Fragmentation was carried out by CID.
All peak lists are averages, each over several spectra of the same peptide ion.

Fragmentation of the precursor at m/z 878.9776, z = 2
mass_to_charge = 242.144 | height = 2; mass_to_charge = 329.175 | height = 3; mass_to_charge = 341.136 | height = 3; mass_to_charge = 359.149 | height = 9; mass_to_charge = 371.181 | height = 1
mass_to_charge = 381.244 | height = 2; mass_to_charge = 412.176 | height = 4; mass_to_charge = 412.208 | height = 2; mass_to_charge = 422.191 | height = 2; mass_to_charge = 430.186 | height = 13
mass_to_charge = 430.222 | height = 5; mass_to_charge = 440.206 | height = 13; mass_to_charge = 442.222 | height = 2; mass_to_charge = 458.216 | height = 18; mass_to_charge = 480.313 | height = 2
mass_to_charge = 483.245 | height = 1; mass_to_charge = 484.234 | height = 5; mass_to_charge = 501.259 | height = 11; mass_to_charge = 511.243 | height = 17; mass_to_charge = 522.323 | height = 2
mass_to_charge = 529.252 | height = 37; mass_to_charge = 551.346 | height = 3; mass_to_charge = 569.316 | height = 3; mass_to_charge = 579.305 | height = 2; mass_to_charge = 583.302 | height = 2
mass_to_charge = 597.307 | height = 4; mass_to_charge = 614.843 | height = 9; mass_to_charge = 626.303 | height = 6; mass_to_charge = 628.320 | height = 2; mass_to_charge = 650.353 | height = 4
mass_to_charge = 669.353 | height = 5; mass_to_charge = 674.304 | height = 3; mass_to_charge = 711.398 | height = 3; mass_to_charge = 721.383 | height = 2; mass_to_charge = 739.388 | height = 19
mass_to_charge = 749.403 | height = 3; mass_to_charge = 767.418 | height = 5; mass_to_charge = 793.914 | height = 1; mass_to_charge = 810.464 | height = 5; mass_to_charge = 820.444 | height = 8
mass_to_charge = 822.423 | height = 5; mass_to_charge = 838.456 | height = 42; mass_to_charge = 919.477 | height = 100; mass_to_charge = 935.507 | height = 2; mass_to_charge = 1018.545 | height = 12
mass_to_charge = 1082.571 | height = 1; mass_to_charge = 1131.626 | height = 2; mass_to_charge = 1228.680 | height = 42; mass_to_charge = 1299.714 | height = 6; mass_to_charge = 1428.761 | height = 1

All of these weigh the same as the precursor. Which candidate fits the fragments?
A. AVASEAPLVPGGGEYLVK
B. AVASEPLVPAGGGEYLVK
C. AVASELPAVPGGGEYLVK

Best fit: A
Matched fragment ions of the b and y series: 19 for A, 11 for B and 14 for C.

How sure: 0.99
Assigned peaks:
b3	242.144
b4	329.175
ASEA internal	359.149
APLV internal	381.244
a5	430.222
b5-H2O	440.206
b5	458.216
y10-NH3²⁺	501.259
b6-H2O	511.243
y4	522.323
b6	529.252
y12²⁺	614.843
b7	626.303
y13²⁺	650.353
a8	711.398
b8-H2O	721.383
b8	739.388
y15-H2O²⁺	749.403
y16²⁺	793.914
a9	810.464
b9-H2O	820.444
y8	822.423
b9	838.456
y9	919.477
b10	935.507
y10	1018.545
y11	1131.626
y12	1228.680
y13	1299.714
y14	1428.761